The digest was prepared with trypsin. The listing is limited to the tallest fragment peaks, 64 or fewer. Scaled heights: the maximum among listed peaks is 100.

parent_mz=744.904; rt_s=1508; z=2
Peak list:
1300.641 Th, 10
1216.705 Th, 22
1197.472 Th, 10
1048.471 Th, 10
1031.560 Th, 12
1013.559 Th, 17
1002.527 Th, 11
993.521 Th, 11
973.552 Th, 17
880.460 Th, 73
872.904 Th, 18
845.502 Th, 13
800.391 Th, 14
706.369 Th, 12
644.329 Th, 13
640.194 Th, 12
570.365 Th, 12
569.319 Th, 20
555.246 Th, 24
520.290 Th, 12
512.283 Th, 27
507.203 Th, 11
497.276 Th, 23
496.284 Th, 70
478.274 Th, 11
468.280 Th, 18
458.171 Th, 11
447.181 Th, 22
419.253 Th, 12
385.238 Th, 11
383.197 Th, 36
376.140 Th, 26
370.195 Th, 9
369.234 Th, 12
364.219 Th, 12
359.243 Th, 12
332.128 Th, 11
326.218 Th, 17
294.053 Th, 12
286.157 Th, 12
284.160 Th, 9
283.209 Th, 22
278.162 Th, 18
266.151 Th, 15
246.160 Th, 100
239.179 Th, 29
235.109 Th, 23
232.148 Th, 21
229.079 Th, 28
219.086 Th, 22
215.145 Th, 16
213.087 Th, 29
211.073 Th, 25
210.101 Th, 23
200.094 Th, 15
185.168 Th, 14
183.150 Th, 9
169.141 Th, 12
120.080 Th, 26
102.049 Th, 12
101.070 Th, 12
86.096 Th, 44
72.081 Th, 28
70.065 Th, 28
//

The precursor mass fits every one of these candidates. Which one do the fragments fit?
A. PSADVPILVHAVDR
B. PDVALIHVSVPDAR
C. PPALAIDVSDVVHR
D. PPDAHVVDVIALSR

B = PDVALIHVSVPDAR.

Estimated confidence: 90%
Annotated peaks: immonium P at 70.065, immonium V at 72.081, immonium L/I at 86.096, b2 at 213.087, y2 at 246.160, a3 at 284.160, b4 at 383.197, a5 at 468.280, b5-H2O at 478.274, b5 at 496.284, y9 2+ at 497.276, y6 at 644.329, b8 at 845.502, y8 at 880.460, y9 at 993.521, b10-H2O at 1013.559, b10 at 1031.560